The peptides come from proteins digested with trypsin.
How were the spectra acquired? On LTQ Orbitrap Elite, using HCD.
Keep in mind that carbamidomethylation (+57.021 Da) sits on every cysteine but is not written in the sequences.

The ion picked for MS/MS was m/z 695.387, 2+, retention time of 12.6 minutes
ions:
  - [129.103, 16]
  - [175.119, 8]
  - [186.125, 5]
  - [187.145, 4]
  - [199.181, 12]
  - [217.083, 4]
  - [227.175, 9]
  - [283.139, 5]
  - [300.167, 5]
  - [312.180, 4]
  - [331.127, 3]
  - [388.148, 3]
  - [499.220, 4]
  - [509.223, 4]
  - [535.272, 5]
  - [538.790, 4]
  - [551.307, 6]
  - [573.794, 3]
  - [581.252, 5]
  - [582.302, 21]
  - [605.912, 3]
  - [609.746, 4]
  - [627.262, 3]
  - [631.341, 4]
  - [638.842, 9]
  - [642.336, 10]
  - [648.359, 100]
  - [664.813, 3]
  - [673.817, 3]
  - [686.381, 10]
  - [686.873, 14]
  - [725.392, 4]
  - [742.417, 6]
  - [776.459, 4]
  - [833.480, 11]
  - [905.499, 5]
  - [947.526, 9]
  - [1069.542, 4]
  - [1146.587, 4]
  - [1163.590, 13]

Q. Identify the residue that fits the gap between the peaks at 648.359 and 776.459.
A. The gap is 128.100, which matches lysine (K), residue mass 128.095.

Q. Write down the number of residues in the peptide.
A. Length: 13 residues.

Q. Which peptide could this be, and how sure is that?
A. ILSENGKPPAAHR [99%]

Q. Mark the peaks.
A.
175.12  y1
186.13  int. GK
199.18  a2
217.08  int. SE
227.18  b2
300.17  int. NGK
312.18  y2
331.13  int. SEN
388.15  int. SENG
538.79  y10²⁺
551.31  y5
573.79  y11-NH3²⁺
582.30  y11²⁺
631.34  y6-NH3
638.84  y12²⁺
648.36  y6
686.38  precursor-H2O²⁺
686.87  precursor-NH3²⁺
725.39  b7-NH3
742.42  b7
776.46  y7
833.48  y8
947.53  y9
1146.59  y11-NH3
1163.59  y11

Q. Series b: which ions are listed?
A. b2 and b7.